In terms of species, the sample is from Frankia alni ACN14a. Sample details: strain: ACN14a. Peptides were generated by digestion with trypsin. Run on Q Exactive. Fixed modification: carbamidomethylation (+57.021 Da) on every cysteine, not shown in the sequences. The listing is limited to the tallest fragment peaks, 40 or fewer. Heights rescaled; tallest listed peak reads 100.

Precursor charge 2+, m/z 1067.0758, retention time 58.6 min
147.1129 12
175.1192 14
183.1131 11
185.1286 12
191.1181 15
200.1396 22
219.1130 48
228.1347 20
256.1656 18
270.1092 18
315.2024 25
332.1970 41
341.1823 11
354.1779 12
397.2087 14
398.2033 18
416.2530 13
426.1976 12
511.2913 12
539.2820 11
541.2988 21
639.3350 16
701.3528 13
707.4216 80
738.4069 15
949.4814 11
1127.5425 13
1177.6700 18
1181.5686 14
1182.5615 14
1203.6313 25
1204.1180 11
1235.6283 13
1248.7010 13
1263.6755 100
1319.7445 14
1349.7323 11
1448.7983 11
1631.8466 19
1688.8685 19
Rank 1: AFLLGPDGVPQQSFLFTPAK
How sure: high, 90%
Modifications: none | Elemental formula: C102H153N23O27 | Calculated mass: 2132.1306 Da | Precursor mass error: +3.0 ppm | Backbone bonds with an ion: 8 of 19 | Source protein: Lipoprotein (FRAAL6195, Q0RCK6) | Location: 457-476 | Protein's organism: Frankia alni | Order not fixed by the main ion series: A1-F2, P6-V9, P10-F16, P18-A19
Labelled peaks: 147.11 = y1, 191.12 = a2, 200.14 = y2-H2O, 219.11 = b2, 270.11 = internal GPD, 315.20 = y3, 332.20 = b3, 354.18 = internal PQQ, 416.25 = y4, 1263.68 = y11, 1631.85 = y15, 1688.87 = y16
Probably co-isolated: QVIDTQVQEQLIVELYSK/2 at m/z 1067.07, with 228.13 = b2, 397.21 = y3, 639.34 = y5, 738.41 = y6, 1349.73 = y11, 1448.80 = y12